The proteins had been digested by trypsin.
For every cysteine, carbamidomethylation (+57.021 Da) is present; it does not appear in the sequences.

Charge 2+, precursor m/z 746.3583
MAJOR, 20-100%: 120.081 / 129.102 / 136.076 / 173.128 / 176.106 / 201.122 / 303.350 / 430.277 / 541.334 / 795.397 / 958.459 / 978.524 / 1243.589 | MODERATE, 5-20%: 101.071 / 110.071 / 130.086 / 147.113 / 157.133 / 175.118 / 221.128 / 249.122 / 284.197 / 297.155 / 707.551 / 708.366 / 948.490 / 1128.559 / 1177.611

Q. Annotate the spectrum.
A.
120.081  Imm-F
136.076  Imm-Y
175.118  y1+
221.128  a2+
249.122  b2+
430.277  y4+
708.366  y6+
795.397  y7+
958.459  y8+
1128.559  y10+
1243.589  y11+

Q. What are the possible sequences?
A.
* FTDGLYSYDALAR: 99%

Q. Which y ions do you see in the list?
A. y1, y4, y6, y7, y8, y10 and y11.